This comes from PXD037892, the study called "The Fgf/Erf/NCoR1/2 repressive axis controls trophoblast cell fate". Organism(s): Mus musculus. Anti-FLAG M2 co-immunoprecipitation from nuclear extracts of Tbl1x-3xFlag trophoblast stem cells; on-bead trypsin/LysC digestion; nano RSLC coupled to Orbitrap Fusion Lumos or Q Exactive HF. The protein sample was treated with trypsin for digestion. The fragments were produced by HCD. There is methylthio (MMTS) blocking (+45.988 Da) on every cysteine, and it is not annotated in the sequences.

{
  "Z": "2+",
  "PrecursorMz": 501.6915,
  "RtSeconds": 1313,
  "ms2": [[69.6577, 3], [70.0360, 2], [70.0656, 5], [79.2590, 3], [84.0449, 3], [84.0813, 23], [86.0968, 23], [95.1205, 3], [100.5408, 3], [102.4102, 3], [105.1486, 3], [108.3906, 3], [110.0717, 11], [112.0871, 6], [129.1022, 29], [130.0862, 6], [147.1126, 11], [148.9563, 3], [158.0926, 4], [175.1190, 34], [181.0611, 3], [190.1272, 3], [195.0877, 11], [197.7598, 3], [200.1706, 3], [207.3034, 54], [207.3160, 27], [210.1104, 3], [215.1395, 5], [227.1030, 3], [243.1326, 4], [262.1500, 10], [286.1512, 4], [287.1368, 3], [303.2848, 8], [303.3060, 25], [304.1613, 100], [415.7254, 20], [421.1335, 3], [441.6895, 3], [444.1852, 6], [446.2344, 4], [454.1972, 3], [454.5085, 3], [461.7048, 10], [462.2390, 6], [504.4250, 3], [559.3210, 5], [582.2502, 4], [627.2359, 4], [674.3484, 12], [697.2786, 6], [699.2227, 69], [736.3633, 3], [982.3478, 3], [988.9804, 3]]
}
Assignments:
m/z 304.1613: y2
m/z 699.2227: b5
m/z 175.1190: y1
m/z 112.0871: immonium R-NH3
m/z 697.2786: y5
m/z 158.0926: y1-NH3
m/z 286.1512: y2-H2O
m/z 582.2502: y4
m/z 84.0449: immonium E-H2O
m/z 287.1368: y2-NH3
m/z 421.1335: b3
Candidate peptides:
* CRDYDER, probability 0.80
Measured neutral mass: 1001.368 Da